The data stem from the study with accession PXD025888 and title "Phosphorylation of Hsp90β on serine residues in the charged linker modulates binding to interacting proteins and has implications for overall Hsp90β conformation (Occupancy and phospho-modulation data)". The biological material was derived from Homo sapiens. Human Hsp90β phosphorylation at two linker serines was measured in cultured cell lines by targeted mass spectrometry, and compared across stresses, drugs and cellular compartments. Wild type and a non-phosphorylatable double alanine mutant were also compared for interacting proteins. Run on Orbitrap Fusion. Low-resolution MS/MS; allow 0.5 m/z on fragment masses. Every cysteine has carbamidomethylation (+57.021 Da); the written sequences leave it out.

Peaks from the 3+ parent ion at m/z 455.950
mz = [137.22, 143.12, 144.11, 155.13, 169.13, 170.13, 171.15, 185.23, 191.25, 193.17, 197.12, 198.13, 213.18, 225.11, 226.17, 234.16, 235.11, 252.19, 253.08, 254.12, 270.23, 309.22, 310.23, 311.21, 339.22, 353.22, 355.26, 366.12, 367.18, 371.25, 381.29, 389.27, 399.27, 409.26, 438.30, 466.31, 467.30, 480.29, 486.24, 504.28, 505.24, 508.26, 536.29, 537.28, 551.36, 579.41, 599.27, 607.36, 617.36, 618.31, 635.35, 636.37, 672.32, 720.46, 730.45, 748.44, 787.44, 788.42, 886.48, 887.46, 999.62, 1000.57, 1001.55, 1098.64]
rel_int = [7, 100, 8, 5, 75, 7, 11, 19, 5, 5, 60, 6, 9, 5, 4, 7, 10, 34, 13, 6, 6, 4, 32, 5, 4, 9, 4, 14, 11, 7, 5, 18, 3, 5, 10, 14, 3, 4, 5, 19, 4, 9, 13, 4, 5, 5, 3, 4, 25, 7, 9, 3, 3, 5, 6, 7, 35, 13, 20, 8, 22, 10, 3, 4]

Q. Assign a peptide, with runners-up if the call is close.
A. GIPVLVGLLDHPK(+8.01) (almost certain)

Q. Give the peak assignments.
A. y1 at 155.13; y2 at 252.19; y3 at 389.27; y4 at 504.28; y5 at 617.36; y5^2 at 309.22; y6 at 730.45; y7 at 787.44; y8 at 886.48; y9 at 999.62; y10 at 1098.64; b2 at 171.15; b5 at 480.29; b6 at 579.41; y1-H2O at 137.22; y2-H2O at 234.16; y2-NH3 at 235.11; y3-H2O at 371.25; y4-H2O at 486.24; y5-H2O at 599.27; a2 at 143.12; a4 at 339.22; y6^2 or b8-H2O^2 at 366.12; y4+i at 505.24; y5+i at 618.31; y7+i at 788.42; y8+i at 887.46; y9+i at 1000.57

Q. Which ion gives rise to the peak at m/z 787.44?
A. Ion: y7. m/z: 787.44. Corresponds to the last 7 residues (GLLDHPK), charge 1+.

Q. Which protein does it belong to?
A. Catenin delta-1 (CTNND1, O60716), residues 409 to 421.

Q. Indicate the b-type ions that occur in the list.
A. b2, b5 and b6.